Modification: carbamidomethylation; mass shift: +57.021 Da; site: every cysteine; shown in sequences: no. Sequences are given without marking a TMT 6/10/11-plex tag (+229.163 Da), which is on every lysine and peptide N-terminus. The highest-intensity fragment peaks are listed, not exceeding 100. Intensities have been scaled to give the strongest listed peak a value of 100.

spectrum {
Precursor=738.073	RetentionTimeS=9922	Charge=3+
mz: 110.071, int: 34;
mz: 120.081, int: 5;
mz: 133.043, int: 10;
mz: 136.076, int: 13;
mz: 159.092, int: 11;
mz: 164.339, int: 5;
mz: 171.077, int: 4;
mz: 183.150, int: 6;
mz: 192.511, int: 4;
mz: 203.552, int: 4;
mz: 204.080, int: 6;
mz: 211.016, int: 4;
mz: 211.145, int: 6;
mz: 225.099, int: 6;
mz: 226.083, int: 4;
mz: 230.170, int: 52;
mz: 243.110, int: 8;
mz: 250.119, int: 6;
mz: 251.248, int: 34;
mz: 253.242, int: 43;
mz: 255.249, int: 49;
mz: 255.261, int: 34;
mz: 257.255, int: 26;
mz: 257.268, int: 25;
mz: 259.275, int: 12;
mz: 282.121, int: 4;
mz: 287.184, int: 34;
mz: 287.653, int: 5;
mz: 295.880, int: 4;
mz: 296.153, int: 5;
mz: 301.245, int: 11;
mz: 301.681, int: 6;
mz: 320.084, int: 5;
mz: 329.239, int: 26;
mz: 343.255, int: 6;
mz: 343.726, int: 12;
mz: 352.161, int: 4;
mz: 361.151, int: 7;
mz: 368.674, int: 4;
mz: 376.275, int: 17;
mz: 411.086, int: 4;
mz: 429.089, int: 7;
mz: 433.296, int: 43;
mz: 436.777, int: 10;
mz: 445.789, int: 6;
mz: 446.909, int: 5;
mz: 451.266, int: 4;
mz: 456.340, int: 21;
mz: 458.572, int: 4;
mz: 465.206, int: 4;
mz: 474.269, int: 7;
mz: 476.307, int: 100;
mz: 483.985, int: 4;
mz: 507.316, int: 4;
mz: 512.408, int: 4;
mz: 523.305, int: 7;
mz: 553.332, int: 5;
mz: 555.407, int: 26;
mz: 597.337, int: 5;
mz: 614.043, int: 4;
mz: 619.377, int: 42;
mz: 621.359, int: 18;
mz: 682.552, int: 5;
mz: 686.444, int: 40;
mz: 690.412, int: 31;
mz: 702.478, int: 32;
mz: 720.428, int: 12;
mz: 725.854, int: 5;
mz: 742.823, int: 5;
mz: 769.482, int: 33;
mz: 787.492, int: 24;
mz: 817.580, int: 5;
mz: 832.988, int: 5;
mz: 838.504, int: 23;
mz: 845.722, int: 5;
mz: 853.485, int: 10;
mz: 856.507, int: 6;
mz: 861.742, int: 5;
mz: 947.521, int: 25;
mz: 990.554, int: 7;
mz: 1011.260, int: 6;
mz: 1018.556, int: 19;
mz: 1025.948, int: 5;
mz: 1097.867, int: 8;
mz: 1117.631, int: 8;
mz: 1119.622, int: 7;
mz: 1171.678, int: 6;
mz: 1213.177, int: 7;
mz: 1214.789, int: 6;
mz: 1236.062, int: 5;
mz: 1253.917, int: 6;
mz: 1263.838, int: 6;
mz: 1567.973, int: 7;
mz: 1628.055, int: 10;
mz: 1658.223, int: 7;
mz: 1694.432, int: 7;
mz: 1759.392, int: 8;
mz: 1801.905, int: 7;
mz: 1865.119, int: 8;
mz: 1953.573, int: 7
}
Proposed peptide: VFPLTCAVQNYAWGK
How sure: secure
Modified residues: only the fixed ones
Calculated monoisotopic mass: 2211.1916 Da
Backbone bonds with an ion: 12 of 14
Source protein: Mannose-6-phosphate isomerase (A0A3Q2C7M4)
Position in protein: 6-20
Organism: Cyprinodon variegatus
Precursor neutral mass: 2211.197 Da
Assignments: 476.31: b2+; 230.17: intact tag; 433.30: y2+; 619.38: y3+; 686.44: b4+; 769.48: b5-H2O+; 690.41: y4+; 329.24: b1+; 947.52: b6+; 787.49: b5+; 1018.56: b7+; 376.28: y1+; 136.08: immonium Y; 159.09: immonium W; 301.25: a1+; 853.49: y5+; 133.04: immonium C(cam); 1117.63: b8+; 301.68: y3-NH3++; 120.08: immonium F

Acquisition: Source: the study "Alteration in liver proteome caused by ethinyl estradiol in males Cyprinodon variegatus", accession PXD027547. Sample: Cyprinodon variegatus. Digestion was done with trypsin. Acquired on LTQ Orbitrap Elite.